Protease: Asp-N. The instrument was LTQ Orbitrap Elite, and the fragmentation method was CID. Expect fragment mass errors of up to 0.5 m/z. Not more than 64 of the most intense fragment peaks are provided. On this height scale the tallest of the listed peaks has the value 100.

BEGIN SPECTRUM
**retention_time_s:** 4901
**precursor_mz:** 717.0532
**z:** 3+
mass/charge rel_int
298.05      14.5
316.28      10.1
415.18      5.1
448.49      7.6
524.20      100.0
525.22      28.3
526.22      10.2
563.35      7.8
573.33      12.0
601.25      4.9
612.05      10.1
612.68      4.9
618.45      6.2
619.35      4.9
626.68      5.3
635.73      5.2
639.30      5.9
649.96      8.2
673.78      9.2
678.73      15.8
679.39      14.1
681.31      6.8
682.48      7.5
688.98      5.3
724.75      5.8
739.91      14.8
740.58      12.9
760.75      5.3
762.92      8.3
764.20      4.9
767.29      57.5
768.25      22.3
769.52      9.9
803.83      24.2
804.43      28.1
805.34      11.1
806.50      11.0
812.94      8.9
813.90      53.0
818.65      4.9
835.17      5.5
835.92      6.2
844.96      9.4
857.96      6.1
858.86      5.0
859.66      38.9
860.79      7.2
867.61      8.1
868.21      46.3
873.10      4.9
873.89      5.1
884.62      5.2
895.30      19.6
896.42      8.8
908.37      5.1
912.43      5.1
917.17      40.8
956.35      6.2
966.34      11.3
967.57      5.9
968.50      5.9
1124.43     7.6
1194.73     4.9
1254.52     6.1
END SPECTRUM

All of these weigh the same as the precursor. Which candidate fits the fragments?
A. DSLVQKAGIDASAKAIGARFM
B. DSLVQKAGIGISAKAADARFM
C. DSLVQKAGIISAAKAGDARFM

Option C. Matched b and y ion counts: 11 for A, 11 for B and 17 for C.

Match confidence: 99%
Peak identities: 298.05 -> b3-H2O, 316.28 -> b3, 415.18 -> b4, 524.20 -> y4, 612.05 -> y18^3+, 639.30 -> y5, 649.96 -> y19^3+, 678.73 -> y20^3+, 739.91 -> y15^2+, 767.29 -> y7, 768.25 -> y7 isotope, 803.83 -> y16^2+, 813.90 -> b17^2+, 868.21 -> y17^2+, 895.30 -> y8, 896.42 -> y8 isotope, 912.43 -> b9, 917.17 -> y18^2+, 966.34 -> y9, 1124.43 -> y11, 1254.52 -> b13